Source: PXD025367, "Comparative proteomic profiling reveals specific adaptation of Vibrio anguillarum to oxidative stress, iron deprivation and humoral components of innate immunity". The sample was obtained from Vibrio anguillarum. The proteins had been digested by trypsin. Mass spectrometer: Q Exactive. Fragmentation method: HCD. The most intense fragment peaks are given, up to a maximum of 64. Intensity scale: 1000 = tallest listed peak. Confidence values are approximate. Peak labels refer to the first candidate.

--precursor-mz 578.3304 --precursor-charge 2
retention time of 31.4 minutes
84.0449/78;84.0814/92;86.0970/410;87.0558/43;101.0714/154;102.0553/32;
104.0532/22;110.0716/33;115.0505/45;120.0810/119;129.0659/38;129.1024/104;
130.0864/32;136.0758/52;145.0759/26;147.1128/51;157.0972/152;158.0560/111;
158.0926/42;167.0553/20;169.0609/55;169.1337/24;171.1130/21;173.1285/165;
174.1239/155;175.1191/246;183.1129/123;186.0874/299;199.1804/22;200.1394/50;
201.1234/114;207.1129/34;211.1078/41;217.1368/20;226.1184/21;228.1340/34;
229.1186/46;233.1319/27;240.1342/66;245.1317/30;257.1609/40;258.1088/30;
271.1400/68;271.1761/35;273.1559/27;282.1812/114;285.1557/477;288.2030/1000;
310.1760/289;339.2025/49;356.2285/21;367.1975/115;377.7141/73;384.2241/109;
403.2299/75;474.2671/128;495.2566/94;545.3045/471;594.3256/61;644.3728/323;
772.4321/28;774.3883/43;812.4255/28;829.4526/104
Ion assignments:
ion	m/z
y1	175.1191
y2	288.2030
y3	403.2299
y4	474.2671
y5	545.3045
y5++	273.1559
y6	644.3728
y7	772.4321
y8	829.4526
b2	228.1340
b4	384.2241
y1-NH3	158.0926
y2-NH3	271.1761
y7-H2O++	377.7141
y8-NH3	812.4255
b2-NH3	211.1078
b3-NH3	310.1760
b4-NH3	367.1975
b5-NH3	495.2566
b6-NH3	594.3256
a1	101.0714
a2	200.1394
a4	356.2285
internal-VG-CO	129.1024
internal-VG	157.0972
internal-VA	171.1130
internal-GQ	186.0874
internal-DI-CO	201.1234
internal-DI	229.1186
internal-AAD	258.1088
internal-VGQ	285.1557
imm. Q-NH3	84.0449
imm. L/I	86.0970
Proposed peptide: QVVGQVAADIR
Assignment confidence: 0.99
Alternative assignments: none in contention
Mods: none; Calculated mass: 1154.6408 Da; Cleavages seen: 9 of 10; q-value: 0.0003; Protein match: Large ribosomal subunit protein uL6 (rplF, A0A191W6I6); Residues: 139-149; Precursor neutral mass: 1154.646 Da